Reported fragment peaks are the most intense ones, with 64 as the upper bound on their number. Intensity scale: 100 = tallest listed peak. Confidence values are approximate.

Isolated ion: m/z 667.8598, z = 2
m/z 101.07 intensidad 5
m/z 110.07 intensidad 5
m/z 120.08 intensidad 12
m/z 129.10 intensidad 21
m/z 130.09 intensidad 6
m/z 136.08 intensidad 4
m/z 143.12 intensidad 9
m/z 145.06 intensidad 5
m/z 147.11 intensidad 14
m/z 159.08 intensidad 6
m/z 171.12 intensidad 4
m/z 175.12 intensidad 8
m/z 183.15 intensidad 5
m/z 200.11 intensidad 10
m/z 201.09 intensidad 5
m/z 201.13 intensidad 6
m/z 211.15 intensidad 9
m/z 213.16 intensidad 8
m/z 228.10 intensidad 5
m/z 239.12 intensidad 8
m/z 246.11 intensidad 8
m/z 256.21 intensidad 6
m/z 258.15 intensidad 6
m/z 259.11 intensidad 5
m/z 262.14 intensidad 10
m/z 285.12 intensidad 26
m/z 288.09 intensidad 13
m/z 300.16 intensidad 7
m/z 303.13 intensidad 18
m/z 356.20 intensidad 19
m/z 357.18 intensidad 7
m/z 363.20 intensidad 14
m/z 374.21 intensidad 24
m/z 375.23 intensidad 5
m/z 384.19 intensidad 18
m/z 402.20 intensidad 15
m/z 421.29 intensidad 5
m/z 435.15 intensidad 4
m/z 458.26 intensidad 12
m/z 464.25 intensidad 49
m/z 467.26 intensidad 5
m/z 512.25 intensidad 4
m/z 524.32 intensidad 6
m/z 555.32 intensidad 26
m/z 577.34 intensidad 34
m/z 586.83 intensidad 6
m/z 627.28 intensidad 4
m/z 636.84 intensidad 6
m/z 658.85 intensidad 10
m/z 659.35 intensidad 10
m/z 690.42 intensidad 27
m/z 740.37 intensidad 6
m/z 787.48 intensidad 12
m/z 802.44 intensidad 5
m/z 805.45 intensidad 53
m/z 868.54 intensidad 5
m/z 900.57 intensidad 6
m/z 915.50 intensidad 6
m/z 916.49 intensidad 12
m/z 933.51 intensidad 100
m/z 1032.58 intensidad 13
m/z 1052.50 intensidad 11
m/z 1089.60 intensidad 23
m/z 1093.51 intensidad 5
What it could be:
#1 SGTGVQDLITTSR [near certain]
Modifications: none; Formula: C54H95N17O22; Cleavages seen: 10 of 12; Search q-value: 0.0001; Neutral mass: 1333.705 Da; Order not fixed by the main ion series: S1-G2, T11-S12
Fragment assignments: 175.12 is y1; 363.20 is y3; 464.25 is y4; 577.34 is y5; 690.42 is y6; 805.45 is y7; 933.51 is y8; 467.26 is y8²⁺; 1032.58 is y9; 1089.60 is y10; 145.06 is b2; 246.11 is b3; 303.13 is b4; 402.20 is b5; 915.50 is y8-H2O; 916.49 is y8-NH3; 586.83 is y11-H2O²⁺; 228.10 is b3-H2O; 285.12 is b4-H2O; 384.19 is b5-H2O; 512.25 is b6-H2O; 627.28 is b7-H2O; 740.37 is b8-H2O; 374.21 is a5; 658.85 is precursor-H2O²⁺; 159.08 is int GT; 258.15 is int TGV; 357.18 is int QDL; 101.07 is imm. Q; 659.35 is precursor-H2O²⁺ iso1

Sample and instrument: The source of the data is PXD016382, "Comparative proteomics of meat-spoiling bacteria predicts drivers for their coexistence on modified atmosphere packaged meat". Sample details: material: bacterial cells; medium: meat simulation medium; time: exponential growth phase. The sample was digested using trypsin. Peptides were fragmented with HCD and the spectra were recorded on Q Exactive HF-X.